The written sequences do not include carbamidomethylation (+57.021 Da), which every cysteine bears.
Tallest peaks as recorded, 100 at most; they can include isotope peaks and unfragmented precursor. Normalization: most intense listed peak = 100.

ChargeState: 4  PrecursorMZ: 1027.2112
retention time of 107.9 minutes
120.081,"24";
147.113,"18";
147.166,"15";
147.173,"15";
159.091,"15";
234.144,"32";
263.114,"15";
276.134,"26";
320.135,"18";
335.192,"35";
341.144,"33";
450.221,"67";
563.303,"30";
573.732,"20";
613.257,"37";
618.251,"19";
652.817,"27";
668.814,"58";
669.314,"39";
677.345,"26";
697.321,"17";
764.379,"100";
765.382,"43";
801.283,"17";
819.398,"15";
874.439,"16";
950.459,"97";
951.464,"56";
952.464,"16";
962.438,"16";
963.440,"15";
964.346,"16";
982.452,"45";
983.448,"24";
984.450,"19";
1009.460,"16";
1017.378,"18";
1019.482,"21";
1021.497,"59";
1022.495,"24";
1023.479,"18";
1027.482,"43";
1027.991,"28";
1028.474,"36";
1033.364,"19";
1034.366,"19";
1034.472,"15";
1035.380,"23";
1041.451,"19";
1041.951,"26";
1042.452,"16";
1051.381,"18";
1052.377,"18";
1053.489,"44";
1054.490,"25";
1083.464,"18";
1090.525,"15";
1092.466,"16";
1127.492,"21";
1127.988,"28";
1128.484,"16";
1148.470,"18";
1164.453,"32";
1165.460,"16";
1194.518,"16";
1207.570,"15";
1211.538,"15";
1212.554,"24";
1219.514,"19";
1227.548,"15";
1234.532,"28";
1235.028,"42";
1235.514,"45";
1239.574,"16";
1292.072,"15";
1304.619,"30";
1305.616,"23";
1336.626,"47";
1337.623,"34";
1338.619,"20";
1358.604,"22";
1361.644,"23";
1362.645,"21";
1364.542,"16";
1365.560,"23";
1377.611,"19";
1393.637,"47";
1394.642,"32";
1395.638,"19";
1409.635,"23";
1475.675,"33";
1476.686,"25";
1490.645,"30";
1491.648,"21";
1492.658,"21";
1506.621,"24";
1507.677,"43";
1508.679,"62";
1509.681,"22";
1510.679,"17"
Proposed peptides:
1. HM(+15.99)NADTDYSIAEAAFNKGETAMTINGPW(+31.99)AWSNIDTSK (55%)
2. HM(+15.99)NADTDYSIAEAAFNKGETAMTINGPWAW(+31.99)SNIDTSK (25%)
Protein match: Maltose/maltodextrin-binding periplasmic protein (malE, P0AEX9); Residues: 229-265; Species: Escherichia coli; Measured neutral mass: 4104.816 Da
Interpreted peaks (first sequence):
147.113	y1
234.144	y2
335.192	y3
450.221	y4
563.303	y5
677.345	y6
764.379	y7
950.459	y8
1021.497	y9
1239.574	y10
1336.626	y11
668.814	y11++
1393.637	y12
697.321	y12++
1507.677	y13
962.438	y17++
801.283	b7
964.346	b8
1051.381	b9
1164.453	b10
1235.514	b11
618.251	b11++
1364.542	b12
1506.621	b14
1041.451	b19++
1127.492	b21++
1490.645	y13-NH3
1033.364	b9-H2O
1034.366	b9-NH3
573.732	b10-H2O++
1083.464	b20-NH3++
1234.532	b23-H2O++
120.081	immonium F
159.091	immonium W
669.314	y11++ M+1
765.382	y7 M+1
951.464	y8 M+1
952.464	y8 M+2
1022.495	y9 M+1
1041.951	b19++ M+1
1042.452	b19++ M+2
1052.377	b9 M+1
1127.988	b21++ M+1
1128.484	b21++ M+2
1165.460	b10 M+1
1235.028	b23-H2O++ M+1
1337.623	y11 M+1
1338.619	y11 M+2
1394.642	y12 M+1
1395.638	y12 M+2
1491.648	y13-NH3 M+1
1492.658	y13-NH3 M+2
1508.679	y13 M+1
1509.681	y13 M+2
1510.679	y13 M+3

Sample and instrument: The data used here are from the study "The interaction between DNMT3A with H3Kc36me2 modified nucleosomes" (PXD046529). Species: Homo sapiens. The sample: material: recombinant DNMT3A1 (1-427) in complex with H3Kc36me2 nucleosomes; treatment: EDC/sulfo-NHS cross-linking; extract: gel bands above DNMT3A1 1-427, tryptic digest. Digestion was done with trypsin. Run on Orbitrap Fusion Lumos.